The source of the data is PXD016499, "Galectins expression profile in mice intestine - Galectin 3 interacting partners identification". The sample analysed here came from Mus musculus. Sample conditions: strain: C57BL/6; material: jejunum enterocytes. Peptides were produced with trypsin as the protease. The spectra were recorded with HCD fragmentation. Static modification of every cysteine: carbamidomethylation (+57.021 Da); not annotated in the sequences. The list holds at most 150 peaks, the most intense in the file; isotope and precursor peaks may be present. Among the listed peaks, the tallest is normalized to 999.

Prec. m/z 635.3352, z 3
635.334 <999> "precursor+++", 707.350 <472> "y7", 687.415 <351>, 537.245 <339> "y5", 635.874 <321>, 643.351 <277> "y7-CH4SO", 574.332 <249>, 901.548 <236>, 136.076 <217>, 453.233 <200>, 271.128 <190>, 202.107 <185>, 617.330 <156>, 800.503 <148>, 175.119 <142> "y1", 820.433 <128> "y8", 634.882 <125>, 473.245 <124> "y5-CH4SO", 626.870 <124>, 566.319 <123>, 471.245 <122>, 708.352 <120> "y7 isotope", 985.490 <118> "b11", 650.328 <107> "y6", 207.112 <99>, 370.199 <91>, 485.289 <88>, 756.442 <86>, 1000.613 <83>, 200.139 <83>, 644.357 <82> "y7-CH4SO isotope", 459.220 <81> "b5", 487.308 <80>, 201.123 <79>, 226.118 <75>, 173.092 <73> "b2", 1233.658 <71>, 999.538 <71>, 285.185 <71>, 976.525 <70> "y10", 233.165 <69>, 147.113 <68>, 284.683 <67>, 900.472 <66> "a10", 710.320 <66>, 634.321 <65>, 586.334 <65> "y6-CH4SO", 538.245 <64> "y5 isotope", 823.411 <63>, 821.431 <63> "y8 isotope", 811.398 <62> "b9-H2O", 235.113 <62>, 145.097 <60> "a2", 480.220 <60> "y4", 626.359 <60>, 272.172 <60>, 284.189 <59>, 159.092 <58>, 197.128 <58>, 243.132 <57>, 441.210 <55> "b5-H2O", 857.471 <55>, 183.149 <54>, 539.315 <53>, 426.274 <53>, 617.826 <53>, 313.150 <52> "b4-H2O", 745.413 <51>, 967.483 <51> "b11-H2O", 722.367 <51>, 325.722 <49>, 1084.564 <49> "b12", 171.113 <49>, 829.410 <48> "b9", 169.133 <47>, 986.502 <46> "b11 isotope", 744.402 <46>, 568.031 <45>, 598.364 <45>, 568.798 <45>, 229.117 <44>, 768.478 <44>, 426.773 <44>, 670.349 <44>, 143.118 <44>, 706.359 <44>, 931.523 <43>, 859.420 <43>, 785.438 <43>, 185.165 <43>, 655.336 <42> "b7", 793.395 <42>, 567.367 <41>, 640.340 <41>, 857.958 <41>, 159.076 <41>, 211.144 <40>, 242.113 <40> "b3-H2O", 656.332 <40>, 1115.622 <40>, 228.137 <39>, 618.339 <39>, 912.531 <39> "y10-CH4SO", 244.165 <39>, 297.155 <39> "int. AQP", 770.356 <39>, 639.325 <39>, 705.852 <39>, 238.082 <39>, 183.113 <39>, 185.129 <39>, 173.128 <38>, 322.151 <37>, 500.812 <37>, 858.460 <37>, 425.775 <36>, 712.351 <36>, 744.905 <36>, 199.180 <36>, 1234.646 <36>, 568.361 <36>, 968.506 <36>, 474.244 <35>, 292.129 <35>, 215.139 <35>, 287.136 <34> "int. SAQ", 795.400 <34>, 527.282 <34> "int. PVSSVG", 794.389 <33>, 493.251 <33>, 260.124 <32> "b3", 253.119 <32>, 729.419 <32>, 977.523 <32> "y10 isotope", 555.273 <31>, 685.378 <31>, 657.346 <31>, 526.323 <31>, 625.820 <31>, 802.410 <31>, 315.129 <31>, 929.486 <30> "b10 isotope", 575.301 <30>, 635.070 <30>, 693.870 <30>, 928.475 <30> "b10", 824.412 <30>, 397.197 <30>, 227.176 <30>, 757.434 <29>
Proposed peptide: TASAQPVSSVGVLGLGTM[Oxidation]GR
Match confidence: 99%
Alternatives: none in contention
Modifications: oxidation on M18; Molecular formula: C79H138N24O28S; Monoisotopic mass: 1902.9833 Da; Precursor error: +0.2 ppm; Explained intensity: 36%; Bond coverage: 13 of 19; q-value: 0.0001; Protein match: Peroxisomal bifunctional enzyme (Ehhadh, Q9DBM2); Protein positions: 289-308; Organism: Mus musculus; Observed mass: 1902.984 Da